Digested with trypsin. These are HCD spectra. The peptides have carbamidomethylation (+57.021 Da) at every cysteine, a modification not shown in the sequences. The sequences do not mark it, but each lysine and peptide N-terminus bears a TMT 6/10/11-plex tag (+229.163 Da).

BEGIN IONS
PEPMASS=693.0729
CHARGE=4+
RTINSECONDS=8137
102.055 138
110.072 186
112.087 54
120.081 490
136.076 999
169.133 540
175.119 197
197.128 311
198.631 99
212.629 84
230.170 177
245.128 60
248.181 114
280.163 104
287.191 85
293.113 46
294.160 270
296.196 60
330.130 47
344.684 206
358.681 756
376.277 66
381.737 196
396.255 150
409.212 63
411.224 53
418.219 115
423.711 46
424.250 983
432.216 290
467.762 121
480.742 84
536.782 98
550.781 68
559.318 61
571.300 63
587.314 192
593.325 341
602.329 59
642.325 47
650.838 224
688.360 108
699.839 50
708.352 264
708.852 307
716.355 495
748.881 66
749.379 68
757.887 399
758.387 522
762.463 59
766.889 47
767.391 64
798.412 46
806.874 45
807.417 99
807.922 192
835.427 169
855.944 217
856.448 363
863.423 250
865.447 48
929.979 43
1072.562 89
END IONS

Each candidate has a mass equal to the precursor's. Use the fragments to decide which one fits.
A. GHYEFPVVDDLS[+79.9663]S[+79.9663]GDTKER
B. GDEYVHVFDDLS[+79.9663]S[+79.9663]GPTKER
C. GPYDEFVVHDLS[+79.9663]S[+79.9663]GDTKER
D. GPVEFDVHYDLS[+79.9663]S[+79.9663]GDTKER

It is A, GHYEFPVVDDLS[+79.9663]S[+79.9663]GDTKER.

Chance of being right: 99%
Annotated peaks: [(175.119, "y1"), (762.463, "y4"), (381.737, "y4(2+)"), (467.762, "y6(2+)"), (287.191, "b1"), (424.250, "b2"), (212.629, "b2(2+)"), (587.314, "b3"), (294.160, "b3(2+)"), (716.355, "b4"), (358.681, "b4(2+)"), (863.423, "b5"), (432.216, "b5(2+)"), (480.742, "b6(2+)"), (806.874, "y12-H3PO4(2+)"), (396.255, "a2"), (559.318, "a3"), (688.360, "a4"), (835.427, "a5"), (169.133, "int PV-CO"), (197.128, "int PV"), (245.128, "int FP"), (293.113, "int YE"), (296.196, "int PVV"), (330.130, "int VDD"), (411.224, "int PVVD"), (102.055, "immonium E"), (110.072, "immonium H"), (112.087, "immonium R-NH3"), (120.081, "immonium F"), (136.076, "immonium Y"), (230.170, "intact tag")]